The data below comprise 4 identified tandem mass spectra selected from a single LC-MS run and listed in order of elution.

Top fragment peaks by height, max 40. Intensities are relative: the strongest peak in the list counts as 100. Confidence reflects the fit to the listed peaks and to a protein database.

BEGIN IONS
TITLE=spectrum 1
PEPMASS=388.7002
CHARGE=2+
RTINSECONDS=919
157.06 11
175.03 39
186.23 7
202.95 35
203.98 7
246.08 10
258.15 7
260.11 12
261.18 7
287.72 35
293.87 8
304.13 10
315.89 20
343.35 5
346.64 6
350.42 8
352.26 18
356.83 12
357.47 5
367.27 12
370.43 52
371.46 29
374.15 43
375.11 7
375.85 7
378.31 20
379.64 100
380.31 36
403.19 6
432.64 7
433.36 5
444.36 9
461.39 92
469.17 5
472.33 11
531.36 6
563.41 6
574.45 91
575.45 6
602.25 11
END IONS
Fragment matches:
379.64: precursor-H2O 2+
574.45: y5
374.15: y3
175.03: y1 or a2
202.95: b2
287.72: y5 2+
602.25: b6
157.06: y1-H2O
246.08: y2
575.45: y5 isotope
403.19: b4
First choice: SDLSQAR (confidence 0.90)
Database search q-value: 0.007
Protein: Ras-related protein Rab-25 (RAB25, P57735)
Species: Homo sapiens
Stretches of unproven order: S1-D2, L3-S4

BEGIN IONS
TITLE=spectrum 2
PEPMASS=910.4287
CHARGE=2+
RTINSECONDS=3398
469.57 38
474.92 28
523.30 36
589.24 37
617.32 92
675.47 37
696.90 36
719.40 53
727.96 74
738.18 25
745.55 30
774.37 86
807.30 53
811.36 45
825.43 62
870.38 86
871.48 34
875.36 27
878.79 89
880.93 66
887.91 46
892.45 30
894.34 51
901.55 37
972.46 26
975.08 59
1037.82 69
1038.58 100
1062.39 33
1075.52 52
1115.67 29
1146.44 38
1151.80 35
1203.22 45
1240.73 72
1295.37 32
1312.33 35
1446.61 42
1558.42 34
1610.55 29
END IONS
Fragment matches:
617.32: y5
1037.82: y8
1075.52: b8
901.55: precursor-H2O 2+
523.30: b4
745.55: y6
First choice: M[+15.9949]VEM[+15.9949]FLEYQNQISR (confidence 0.90)
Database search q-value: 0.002
Protein: Kinetochore protein Spc25 (SPC25, Q9HBM1)
Species: Homo sapiens
Stretches of unproven order: M1-M4, F5-L6, E7-Y8, N10-R14

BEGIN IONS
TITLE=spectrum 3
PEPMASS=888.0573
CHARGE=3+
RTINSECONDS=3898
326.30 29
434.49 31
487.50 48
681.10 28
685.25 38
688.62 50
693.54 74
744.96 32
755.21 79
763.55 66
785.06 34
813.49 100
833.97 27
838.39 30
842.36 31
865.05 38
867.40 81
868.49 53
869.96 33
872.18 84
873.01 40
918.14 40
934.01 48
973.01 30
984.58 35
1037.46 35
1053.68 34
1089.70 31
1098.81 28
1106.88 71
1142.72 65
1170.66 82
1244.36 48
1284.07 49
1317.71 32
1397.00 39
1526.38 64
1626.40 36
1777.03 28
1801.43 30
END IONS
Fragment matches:
813.49: b14 2+
1170.66: b10 or b21 2+
867.40: y7
693.54: y6
1106.88: b19 2+
1142.72: b20 2+
868.49: y7 isotope
1244.36: b22 2+
1037.46: y9
681.10: y12-H2O 2+
First choice: ESFEGQM[+15.9949]TEDNIEVGIC[+71.0371]NEAGFR (confidence 0.90)
Protein: Proteasome subunit alpha type-2 (PSMA2, P25787)
Species: Homo sapiens

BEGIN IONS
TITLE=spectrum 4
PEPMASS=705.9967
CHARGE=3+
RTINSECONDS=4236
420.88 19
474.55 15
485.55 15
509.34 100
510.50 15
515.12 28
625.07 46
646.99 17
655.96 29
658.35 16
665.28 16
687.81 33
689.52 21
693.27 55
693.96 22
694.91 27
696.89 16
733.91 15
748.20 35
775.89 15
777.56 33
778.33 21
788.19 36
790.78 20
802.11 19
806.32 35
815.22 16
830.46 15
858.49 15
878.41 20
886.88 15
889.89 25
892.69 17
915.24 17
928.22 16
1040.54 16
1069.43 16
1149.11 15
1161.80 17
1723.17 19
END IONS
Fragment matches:
509.34: y4
693.27: b5
625.07: b10 2+
748.20: b12 2+
806.32: b6
655.96: y11 2+
889.89: b15 2+
689.52: b11-H2O 2+
646.99: y11-H2O 2+
665.28: a5
510.50: y4 isotope
485.55: y8 2+
First choice: C[+71.0371]FIEEIPDETM[+15.9949]VIGNYR (confidence 0.90)

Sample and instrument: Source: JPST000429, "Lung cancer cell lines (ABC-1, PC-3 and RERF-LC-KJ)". Source organism: Homo sapiens. The sample: strain: RERF-LC-KJ; material: cells; health: lung adenocarcinoma. Peptides were produced with trypsin as the protease. MS instrument: LTQ Orbitrap | fragmentation: CID. Fragment masses are of low resolution, good to about 0.5 m/z.